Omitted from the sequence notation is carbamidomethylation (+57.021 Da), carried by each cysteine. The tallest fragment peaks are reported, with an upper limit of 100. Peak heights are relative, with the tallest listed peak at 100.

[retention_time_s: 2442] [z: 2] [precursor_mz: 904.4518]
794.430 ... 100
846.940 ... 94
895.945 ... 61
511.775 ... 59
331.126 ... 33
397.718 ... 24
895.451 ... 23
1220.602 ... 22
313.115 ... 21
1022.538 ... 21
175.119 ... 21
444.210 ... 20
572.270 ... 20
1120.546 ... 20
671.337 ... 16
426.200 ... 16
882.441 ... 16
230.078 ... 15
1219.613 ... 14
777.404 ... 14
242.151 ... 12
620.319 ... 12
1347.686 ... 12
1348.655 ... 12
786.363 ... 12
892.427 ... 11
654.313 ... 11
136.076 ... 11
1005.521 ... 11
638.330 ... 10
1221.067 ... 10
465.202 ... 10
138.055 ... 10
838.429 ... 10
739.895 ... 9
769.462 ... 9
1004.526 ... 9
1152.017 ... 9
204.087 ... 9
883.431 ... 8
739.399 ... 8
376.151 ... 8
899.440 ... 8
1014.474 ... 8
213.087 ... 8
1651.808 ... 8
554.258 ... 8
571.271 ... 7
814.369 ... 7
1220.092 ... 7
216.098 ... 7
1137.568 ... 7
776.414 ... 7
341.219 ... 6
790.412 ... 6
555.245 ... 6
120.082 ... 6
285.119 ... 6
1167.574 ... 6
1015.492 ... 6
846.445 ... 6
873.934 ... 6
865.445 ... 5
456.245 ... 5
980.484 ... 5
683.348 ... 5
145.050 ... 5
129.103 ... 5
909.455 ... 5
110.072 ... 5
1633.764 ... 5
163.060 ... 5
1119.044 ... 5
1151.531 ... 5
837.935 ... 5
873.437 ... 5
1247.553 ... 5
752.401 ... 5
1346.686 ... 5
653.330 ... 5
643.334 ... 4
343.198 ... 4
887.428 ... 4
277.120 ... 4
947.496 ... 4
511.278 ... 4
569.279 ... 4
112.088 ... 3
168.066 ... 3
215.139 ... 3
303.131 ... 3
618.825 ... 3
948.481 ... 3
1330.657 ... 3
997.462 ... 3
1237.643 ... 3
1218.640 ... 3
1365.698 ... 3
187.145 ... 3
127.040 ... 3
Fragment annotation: R-NH3 immonium at 112.088, F immonium at 120.082, y1 at 175.119, internal-TL-CO at 187.145, internal-TL at 215.139, internal-NT at 216.098, b2 at 230.078, internal-LQ at 242.151, a3 at 303.131, b3-H2O at 313.115, b3 at 331.126, internal-LQV at 341.219, internal-TLQ at 343.198, b4-H2O at 426.200, b4 at 444.210, internal-LQVD at 456.245, y9^2 at 511.775, b5-H2O at 554.258, b5-NH3 at 555.245, y10^2 at 569.279, b5 at 572.270, y11^2 at 618.825, b6-H2O at 653.330, b6-NH3 at 654.313, b6 at 671.337, y13^2 at 739.399, y13^2+i at 739.895, y7-H2O at 776.414, y7-NH3 at 777.404, b7 at 786.363, y7 at 794.430, y15-H2O^2 at 837.935, y15-NH3^2 at 838.429, y15^2 at 846.940, y8-NH3 at 892.427, precursor-H2O^2 at 895.451, precursor-NH3^2 at 895.945, b8 at 899.440, y8 at 909.455, b9-NH3 at 997.462, y9-H2O at 1004.526, y9-NH3 at 1005.521, b9 at 1014.474, y9 at 1022.538, y10-NH3 at 1120.546, y10 at 1137.568, y11-H2O at 1218.640, y11-NH3 at 1219.613, y12-H2O at 1346.686
Shortlist:
1. DNTLQVDIN[Deamidated]GFTTGRR | very strong
Mods: deamidation on N9 | Molecular formula: C75H122N24O28 | Theoretical neutral mass: 1806.8860 Da | Matched intensity: 68% | Backbone bonds with an ion: 10 of 15 | Organism: Homo sapiens | Residues the ladder does not order: G10-R15

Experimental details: The sample was taken from Homo sapiens. Cleaved with trypsin. The fragmentation method was HCD.